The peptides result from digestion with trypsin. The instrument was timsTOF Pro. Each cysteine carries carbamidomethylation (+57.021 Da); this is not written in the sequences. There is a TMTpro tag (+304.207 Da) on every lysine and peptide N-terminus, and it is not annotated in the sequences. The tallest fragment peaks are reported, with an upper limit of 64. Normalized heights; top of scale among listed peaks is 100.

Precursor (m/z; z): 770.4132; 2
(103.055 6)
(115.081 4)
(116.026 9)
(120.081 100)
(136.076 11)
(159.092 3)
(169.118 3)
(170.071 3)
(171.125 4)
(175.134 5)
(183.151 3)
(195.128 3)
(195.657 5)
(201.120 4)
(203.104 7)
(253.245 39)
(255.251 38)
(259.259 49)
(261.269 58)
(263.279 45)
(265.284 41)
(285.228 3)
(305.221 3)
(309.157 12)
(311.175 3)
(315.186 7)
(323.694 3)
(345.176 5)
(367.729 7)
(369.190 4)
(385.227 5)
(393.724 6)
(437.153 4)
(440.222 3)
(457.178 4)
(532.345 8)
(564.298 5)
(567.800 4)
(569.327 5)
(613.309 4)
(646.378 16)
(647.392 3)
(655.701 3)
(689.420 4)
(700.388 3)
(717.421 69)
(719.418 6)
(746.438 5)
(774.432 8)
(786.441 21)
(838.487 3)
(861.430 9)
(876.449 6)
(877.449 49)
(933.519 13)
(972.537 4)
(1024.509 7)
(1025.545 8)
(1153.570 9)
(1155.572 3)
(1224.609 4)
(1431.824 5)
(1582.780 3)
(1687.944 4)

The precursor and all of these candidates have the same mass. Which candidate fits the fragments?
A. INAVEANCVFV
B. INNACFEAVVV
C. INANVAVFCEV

Select B (INNACFEAVVV). Matching b and y ions: 1 for A, 7 for B and 2 for C.

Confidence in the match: 0.98
Labelled peaks: 120.08 immonium F; 532.35 b2; 646.38 b3; 700.39 b4-NH3; 717.42 b4; 877.45 b5; 1024.51 b6; 1153.57 b7; 1224.61 b8